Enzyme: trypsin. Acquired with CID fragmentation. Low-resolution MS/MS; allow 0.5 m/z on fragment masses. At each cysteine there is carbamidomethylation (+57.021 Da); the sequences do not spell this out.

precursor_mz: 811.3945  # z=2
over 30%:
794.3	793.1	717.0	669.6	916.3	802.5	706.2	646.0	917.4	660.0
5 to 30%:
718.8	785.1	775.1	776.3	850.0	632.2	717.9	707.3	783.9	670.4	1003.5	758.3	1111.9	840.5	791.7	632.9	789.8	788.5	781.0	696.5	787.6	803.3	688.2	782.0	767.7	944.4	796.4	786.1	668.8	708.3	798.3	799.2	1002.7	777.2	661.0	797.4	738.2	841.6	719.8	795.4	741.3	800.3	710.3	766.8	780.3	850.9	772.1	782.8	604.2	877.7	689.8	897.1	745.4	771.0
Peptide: [+42.0106]-M[+15.9949]NPFGTPITDETLK (0.90)
Formula: C71H112N16O25S | Theoretical neutral mass: 1620.7705 Da | Neutral mass: 1620.774 Da | Residues whose order the peaks leave open: P3-K14
Explained peaks: y12(2+) 660.0 | y13(2+) 717.0 | b7-H2O 785.1 | b6-H2O or y6-H2O 688.2 | b6 or y6 706.2 | y8 or b8 916.3 | p-H2O(2+) 802.5 | b7-H2O 13C 786.1